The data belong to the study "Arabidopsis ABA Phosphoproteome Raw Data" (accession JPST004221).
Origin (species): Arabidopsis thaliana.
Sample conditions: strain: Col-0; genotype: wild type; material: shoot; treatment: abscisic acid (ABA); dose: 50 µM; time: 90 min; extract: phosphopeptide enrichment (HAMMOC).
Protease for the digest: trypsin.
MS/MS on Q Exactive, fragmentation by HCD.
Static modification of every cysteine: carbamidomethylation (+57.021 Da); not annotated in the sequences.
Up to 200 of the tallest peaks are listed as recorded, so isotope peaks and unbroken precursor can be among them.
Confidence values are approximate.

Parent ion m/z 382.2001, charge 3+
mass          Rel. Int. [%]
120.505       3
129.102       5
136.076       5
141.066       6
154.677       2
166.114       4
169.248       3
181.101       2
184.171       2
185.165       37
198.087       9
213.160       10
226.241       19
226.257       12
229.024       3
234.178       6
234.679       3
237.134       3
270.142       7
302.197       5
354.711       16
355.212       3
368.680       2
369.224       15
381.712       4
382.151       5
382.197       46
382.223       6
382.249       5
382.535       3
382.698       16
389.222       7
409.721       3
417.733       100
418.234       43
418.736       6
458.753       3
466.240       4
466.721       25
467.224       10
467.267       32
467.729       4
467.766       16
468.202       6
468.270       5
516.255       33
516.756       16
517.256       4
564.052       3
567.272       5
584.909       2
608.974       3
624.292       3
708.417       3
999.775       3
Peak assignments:
- y3 +PPR, 369.224
- y6 +PNK, 708.417
- y6(2+), 354.711
- y8(2+) +GS[+79.9663], 466.721
- y9(2+) +V, 516.255
- b2 +LV, 213.160
- y7-98(2+), 389.222
- y8-98(2+), 417.733
- y9-98(2+), 467.267
- a2, 185.165
- y6(2+) 13C, 355.212
- y8-98(2+) 13C, 418.234
- y8-98(2+) 13C2, 418.736
- y8(2+) 13C, 467.224
- y8(2+) 13C2, 467.729
- y9-98(2+) 13C, 467.766
- y9-98(2+) 13C2, 468.270
- y9(2+) 13C, 516.756
- y9(2+) 13C2, 517.256
Proposed peptide: LVGS[+79.9663]PNKPPR
Match confidence: 98%
Close rivals: n/a
Share of listed intensity explained: 64%
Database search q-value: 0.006
Order taken from the database: G3-S4, P5-K7, P8-R10